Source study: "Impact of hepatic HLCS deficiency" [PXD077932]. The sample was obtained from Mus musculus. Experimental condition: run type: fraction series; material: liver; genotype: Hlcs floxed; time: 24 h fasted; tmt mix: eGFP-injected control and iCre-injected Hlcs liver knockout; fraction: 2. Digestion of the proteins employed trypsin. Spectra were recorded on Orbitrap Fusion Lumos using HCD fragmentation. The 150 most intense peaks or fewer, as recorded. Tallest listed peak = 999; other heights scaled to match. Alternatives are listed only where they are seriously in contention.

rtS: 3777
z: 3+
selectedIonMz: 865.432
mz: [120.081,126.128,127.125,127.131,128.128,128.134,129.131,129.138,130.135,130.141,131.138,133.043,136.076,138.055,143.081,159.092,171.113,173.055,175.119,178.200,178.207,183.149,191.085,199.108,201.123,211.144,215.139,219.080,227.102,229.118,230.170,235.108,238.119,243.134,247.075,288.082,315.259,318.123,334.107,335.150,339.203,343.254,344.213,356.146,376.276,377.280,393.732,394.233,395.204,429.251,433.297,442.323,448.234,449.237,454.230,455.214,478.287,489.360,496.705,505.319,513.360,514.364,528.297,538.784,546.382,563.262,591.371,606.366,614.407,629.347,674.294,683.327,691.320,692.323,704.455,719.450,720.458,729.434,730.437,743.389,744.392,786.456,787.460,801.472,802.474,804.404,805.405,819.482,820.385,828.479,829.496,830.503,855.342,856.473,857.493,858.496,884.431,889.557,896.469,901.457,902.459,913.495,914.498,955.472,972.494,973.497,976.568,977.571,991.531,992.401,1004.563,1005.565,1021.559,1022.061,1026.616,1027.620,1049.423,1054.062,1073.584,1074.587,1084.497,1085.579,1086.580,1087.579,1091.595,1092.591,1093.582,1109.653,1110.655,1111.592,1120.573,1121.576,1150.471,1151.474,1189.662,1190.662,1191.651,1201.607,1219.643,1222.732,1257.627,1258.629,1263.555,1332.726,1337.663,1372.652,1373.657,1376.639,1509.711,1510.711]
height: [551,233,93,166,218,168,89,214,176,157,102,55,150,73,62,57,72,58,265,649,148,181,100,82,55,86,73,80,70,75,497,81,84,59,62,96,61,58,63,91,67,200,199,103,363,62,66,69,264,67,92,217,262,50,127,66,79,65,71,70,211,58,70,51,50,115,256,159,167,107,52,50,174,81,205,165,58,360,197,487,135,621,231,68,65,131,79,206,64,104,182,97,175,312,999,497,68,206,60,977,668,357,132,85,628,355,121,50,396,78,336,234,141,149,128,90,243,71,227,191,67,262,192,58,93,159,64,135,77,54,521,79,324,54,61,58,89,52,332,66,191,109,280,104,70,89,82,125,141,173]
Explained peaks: 120.081: immonium F | 126.128: reporter | 127.125: reporter | 127.131: reporter | 128.128: reporter | 128.134: reporter | 129.131: reporter | 129.138: reporter | 130.135: reporter | 130.141: reporter | 131.138: reporter | 133.043: immonium C(cam) | 175.119: y1 | 230.170: whole tag | 288.082: int DGD | 315.259: a1 | 318.123: y2-NH3 | 334.107: int SMD | 335.150: y2 | 339.203: int PLQ | 343.254: b1 | 442.323: b2 | 448.234: y3 | 449.237: y3 iso1 | 454.230: int PLQD | 513.360: b3 | 514.364: b3 iso1 | 563.262: y4 | 614.407: b4 | 674.294: y5-NH3 | 691.320: y5 | 692.323: y5 iso1 | 729.434: b5 | 730.437: b5 iso1 | 786.456: b6 | 787.460: b6 iso1 | 804.404: y6 | 805.405: y6 iso1 | 829.496: a7 | 830.503: a7 iso1 | 857.493: b7 | 858.496: b7 iso1 | 884.431: y7-NH3 | 901.457: y7 | 902.459: y7 iso1 | 955.472: y8-NH3 | 972.494: y8 | 973.497: y8 iso1 | 976.568: a8 | 977.571: a8 iso1 | 1004.563: b8 | 1005.565: b8 iso1 | 1073.584: b9-H2O | 1074.587: b9-H2O iso1 | 1085.579: y9 | 1086.580: y9 iso1 | 1087.579: y9 iso2 | 1091.595: b9 | 1257.627: y11 | 1258.629: y11 iso1 | 1337.663: b11 | 1372.652: y12 | 1373.657: y12 iso1 | 1509.711: b13 | 1510.711: b13 iso1
Ranked matches: {"[TMT6plex]-LVATDGAFSMDGDIAPLQDIC[Carbamidomethyl]R": "almost certain"}
Chemical formula: C108[13C]4H181N28[15N]O37S2
Matched intensity: 55%
Source protein: 2-amino-3-ketobutyrate coenzyme A ligase, mitochondrial (Gcat, O88986)
Protein positions: 195-216
Precursor neutral mass: 2593.274 Da
Order not shown by the fragments: G12-D13